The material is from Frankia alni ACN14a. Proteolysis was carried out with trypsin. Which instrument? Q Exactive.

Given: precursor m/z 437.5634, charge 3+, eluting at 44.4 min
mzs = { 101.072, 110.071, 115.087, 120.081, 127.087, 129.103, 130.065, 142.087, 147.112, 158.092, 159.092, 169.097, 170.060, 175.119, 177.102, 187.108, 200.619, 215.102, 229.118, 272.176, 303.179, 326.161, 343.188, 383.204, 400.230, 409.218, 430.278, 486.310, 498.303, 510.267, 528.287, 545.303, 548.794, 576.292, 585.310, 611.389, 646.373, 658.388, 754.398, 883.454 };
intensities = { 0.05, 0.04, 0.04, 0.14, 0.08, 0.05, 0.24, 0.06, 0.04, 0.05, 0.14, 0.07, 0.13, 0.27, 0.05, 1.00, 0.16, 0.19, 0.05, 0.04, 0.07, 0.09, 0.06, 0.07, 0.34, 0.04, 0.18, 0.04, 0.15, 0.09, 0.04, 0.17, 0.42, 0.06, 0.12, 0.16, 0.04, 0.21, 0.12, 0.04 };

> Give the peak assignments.
175.119 = y1 +R; 303.179 = y3 +GA; 400.230 = y4 +P; 200.619 = y4²⁺; 754.398 = y7 +PWA; 548.794 = y9²⁺ +WR; 215.102 = b2 +DV; 158.092 = y1-NH3; 383.204 = y4-NH3; 187.108 = a2; 169.097 = internal AP; 343.188 = internal WR; 159.092 = imm. W

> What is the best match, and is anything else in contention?
DVWRPWAPGAR (99%)